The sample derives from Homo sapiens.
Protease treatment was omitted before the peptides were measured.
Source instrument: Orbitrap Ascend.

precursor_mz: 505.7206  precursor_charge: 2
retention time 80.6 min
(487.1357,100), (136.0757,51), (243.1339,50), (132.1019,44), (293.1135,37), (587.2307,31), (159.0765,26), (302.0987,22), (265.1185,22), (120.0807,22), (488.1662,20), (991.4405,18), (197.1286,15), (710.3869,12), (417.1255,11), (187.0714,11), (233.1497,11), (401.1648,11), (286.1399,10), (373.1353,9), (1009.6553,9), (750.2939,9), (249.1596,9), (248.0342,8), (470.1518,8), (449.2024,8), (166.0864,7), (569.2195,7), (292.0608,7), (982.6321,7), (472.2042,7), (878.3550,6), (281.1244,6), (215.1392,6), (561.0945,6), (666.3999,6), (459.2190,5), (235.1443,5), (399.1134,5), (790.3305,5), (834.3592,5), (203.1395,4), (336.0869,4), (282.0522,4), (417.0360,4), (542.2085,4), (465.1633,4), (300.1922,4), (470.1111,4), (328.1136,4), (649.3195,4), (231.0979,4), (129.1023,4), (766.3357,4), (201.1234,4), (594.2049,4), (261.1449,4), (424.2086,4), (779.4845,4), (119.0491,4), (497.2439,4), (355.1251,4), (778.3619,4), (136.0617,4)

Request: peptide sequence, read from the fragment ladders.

The precursor ion (m/z 505.7206, charge 2+) has a neutral mass of 1009.427 Da.

y ions: C-terminus first, starting mass water plus a proton (19.018):
y1 132.1019: +113.0841 = L/I
y2 261.1449: +129.0430 = E
y3 424.2086: +163.0637 = Y
Delta mass, final y ion to intact peptide (MH+): 586.23 = a gap that this step does not resolve

The b series goes from the N-terminus, and its starting value is a proton (1.007):
b(n) 187.0714: +186.0641 = a gap (could be W, or A + D, or E + G, in either order)
b(n) 302.0987: +115.0273 = D
b(n) 417.1255: +115.0268 = D
b(n) 488.1662: +71.0407 = A
b(n) 587.2307: +99.0645 = V
b(n) 750.2939: +163.0632 = Y
The gap from the last b ion to the whole peptide (MH+, less water) is 242.13, which corresponds to a gap (could be E + L/I, or K + N, in either order)

Partial sequence: [186.0641]DDAVYEL. Mass does not tell L from I, so L stands for either.

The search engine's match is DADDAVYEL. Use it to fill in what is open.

DA accounts for the 186.0641 gap (calc. 186.064).
Total: 1009.424 Da calculated, 1009.427 Da from the precursor.

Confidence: 99%
Matched peaks: 132.1019 (y1+), 136.0757 (Imm-Y), 159.0765 (a2+), 187.0714 (b2+), 243.1339 (y2-H2O+), 261.1449 (y2+), 286.1399 (internal-DAV), 302.0987 (b3+), 373.1353 (internal-ADDA), 399.1134 (b4-H2O+), 401.1648 (internal-DDAV), 417.1255 (b4+), 424.2086 (y3+), 449.2024 (internal-DAVY), 470.1518 (b5-H2O+), 488.1662 (b5+), 569.2195 (b6-H2O+), 587.2307 (b6+), 750.2939 (b7+)